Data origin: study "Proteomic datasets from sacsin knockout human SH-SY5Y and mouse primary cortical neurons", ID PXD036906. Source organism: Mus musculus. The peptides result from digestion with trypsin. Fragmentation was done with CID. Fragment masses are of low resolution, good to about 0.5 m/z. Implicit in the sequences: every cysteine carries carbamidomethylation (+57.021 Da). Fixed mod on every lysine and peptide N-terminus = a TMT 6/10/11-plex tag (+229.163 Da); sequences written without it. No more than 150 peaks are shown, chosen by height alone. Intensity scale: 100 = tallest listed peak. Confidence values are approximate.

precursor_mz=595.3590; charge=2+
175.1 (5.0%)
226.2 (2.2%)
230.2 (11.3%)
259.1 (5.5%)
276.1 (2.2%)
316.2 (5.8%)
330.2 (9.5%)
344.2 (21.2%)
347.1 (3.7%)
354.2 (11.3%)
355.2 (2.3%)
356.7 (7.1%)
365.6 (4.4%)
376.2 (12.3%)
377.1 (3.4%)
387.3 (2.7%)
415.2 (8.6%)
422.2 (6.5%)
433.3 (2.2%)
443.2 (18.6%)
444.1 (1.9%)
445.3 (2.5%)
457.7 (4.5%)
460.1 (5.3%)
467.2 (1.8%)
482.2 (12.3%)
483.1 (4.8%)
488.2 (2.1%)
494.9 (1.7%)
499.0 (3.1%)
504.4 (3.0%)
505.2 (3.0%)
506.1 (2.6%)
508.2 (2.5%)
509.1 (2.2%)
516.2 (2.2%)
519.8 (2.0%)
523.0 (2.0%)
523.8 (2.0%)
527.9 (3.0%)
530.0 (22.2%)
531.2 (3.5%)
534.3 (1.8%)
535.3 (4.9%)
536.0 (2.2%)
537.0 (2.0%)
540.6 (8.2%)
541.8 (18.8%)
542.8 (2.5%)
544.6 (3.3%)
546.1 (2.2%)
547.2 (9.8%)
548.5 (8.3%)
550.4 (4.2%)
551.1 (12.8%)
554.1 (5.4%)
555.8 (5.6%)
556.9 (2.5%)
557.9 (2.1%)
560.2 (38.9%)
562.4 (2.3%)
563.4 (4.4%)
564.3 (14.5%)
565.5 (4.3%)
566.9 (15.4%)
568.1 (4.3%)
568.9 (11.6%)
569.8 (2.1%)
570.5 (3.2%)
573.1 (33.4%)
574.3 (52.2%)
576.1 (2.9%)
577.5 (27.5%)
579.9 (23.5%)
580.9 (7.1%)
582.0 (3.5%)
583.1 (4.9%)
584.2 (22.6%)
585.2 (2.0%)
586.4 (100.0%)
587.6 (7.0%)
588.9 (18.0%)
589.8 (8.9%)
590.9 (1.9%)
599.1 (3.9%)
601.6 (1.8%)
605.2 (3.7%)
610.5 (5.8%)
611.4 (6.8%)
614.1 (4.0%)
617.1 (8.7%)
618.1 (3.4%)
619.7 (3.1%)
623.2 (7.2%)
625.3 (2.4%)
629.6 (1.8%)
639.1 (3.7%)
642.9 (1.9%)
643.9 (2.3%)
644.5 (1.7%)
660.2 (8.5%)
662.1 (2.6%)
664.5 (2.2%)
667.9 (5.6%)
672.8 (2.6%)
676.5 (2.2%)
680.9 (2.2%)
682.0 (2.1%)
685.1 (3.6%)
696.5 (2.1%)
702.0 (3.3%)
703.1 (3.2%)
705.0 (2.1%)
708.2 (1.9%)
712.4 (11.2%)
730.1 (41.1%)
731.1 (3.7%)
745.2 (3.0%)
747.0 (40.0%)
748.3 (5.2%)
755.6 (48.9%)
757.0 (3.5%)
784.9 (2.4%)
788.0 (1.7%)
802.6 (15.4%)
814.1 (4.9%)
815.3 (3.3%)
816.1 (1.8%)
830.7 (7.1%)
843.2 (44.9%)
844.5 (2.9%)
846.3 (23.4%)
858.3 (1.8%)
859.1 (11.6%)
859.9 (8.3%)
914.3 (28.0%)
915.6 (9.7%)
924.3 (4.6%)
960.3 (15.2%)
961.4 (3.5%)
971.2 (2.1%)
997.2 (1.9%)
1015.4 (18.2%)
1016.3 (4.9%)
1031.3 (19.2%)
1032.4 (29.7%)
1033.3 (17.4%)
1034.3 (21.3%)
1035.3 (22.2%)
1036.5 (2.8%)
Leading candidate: NVSSLIATR, almost certain
Mods: only the fixed ones; Matched intensity: 33%; Bonds covered: 8 of 8; Protein match: Adenomatous polyposis coli protein 2 (Apc2, Q9Z1K7); Residues: 599-607; Species: Mus musculus; Order not fixed by the main ion series: none
Marked peaks:
276.1,y2
344.2,b1
347.1,y3
415.2,a2
443.2,b2
444.1,b2+i
460.1,y4
530.0,b3
573.1,y5
586.4,parent-H2O(2+)
599.1,b4-H2O
617.1,b4
618.1,b4+i
660.2,y6
730.1,b5
731.1,b5+i
747.0,y7
843.2,b6
846.3,y8
914.3,b7
1015.4,b8
1016.3,b8+i